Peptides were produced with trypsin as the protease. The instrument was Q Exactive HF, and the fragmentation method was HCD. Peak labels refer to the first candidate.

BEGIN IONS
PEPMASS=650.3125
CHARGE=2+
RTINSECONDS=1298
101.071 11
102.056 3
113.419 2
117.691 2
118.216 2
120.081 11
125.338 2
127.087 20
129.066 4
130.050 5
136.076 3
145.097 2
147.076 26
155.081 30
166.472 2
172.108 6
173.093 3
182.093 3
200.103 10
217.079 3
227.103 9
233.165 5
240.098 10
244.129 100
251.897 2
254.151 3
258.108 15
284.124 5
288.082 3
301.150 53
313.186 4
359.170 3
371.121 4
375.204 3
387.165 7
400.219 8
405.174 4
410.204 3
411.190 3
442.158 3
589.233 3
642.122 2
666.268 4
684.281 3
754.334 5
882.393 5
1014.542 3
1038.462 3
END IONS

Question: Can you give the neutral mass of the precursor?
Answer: The expression (m/z − 1.00728) × 2 evaluates to 1298.610 Da.

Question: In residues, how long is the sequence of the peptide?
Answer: 13 residues in total.

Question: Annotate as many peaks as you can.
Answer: 101.071 [a1], 127.087 [GP-28 internal], 129.066 [y1-18], 130.050 [y1-17], 145.097 [TA-28 internal], 147.076 [y1], 155.081 [GP internal], 172.108 [a2], 173.093 [TA internal], 182.093 [b2-18], 200.103 [b2], 227.103 [y2-17], 244.129 [y2], 254.151 [VGP internal], 284.124 [y3-17], 288.082 [DGD internal], 301.150 [y3], 313.186 [b3], 400.219 [y4], 410.204 [b4-18], 411.190 [b4-17], 684.281 [b7-17], 754.334 [b8-18], 882.393 [b9-18]

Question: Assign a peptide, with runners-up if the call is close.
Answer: QAIDGDTAQVGPQ, probability 0.99